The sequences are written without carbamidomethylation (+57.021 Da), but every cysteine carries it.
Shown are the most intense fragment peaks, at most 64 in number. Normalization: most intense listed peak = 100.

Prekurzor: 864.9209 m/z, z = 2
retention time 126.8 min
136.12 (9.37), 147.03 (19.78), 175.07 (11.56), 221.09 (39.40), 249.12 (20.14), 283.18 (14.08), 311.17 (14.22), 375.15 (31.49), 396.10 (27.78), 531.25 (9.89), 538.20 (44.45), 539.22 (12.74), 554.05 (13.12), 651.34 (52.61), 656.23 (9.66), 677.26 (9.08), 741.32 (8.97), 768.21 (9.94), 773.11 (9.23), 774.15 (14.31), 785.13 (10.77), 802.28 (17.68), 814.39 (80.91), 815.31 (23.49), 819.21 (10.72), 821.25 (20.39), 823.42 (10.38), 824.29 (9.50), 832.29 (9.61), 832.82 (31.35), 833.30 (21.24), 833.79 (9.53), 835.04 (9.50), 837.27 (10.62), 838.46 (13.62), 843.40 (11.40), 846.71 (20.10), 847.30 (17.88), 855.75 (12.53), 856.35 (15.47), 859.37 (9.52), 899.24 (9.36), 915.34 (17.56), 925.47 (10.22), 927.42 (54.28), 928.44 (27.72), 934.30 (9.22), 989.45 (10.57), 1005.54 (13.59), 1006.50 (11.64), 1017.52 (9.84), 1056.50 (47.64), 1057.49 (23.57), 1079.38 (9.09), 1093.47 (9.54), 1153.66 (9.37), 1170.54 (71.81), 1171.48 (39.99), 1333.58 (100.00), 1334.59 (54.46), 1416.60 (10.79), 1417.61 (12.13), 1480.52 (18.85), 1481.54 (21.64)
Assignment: TFM(+15.99)YNELYIYSIR, firm, 99%
PTMs: oxidation on M3
Chemical formula: C81H117N17O23S
Calculated mass: 1727.8229 Da
Share of listed intensity explained: 66%
Backbone bonds with an ion: 10 of 12
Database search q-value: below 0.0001
Protein match: Kelch domain-containing protein 4 (Klhdc4, Q921I2)
Organism: Mus musculus
Observed mass: 1727.827 Da
Order not shown by the fragments: T1-F2, S11-I12
Peaks accounted for: 136.12: imm(Y), 175.07: y1+, 221.09: a2+, 249.12: b2+, 375.15: y3+, 396.10: b3+, 531.25: a4+, 538.20: y4+, 539.22: y4+ 13C, 651.34: y5+, 656.23: b5-NH3+, 785.13: b6-NH3+, 802.28: b6+, 814.39: y6+, 815.31: y6+ 13C, 855.75: precursor-H2O++, 915.34: b7+, 927.42: y7+, 928.44: y7+ 13C, 1056.50: y8+, 1057.49: y8+ 13C, 1170.54: y9+, 1171.48: y9+ 13C, 1333.58: y10+, 1334.59: y10+ 13C, 1480.52: y11+, 1481.54: y11+ 13C

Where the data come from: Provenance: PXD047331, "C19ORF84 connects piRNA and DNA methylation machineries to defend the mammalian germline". The material is from Mus musculus. The proteins underwent trypsin digestion. These are HCD spectra acquired on Orbitrap Fusion Lumos. MS2 resolution: low (0.5 m/z tolerance).